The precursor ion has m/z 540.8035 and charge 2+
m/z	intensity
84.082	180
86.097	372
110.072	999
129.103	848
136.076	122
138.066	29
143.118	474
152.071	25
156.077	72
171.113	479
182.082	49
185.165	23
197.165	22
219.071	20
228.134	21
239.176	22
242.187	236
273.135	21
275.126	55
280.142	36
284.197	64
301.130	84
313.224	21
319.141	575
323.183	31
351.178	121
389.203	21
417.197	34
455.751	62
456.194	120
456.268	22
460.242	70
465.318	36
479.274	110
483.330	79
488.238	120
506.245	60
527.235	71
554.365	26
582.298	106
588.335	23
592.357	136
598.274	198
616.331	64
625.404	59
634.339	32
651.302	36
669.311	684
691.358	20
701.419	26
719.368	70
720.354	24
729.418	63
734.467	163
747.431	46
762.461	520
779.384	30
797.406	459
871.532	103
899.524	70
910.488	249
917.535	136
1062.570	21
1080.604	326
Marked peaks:
y1 +Y 182.082
y2 +H 319.141
y3 +H 456.194
y4 +A 527.235
y5 +A 598.274
y6 +A 669.311
y7 +K 797.406
y8 +L 910.488
y8++ 455.751
b2 +AV 171.113
b3 +L 284.197
b5 +KA 483.330
b6 +A 554.365
b7 +A 625.404
b8 +H 762.461
b9 +H 899.524
y2-H2O 301.130
b5-H2O 465.318
a2 143.118
a8 734.467
a9 871.532
internal LK 242.187
internal HH 275.126
internal AAH 280.142
internal LKA 313.224
internal AAAH 351.178
internal AAHH 417.197
imm(K-NH3) 84.082
imm(L/I) 86.097
imm(H) 110.072
imm(Y) 136.076
Proposed sequence: AVLKAAAHHY - 0.99
Modified residues: none; Calculated mass: 1079.5876 Da; Bonds covered: 8 of 9; Species: Homo sapiens; Neutral mass: 1079.592 Da; Order taken from the database: A1-V2

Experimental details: The biological material was derived from Homo sapiens. The sample: extract: MHC class I immunoprecipitated peptides. Measurement was carried out with no protease digestion. Instrument: orbitrap.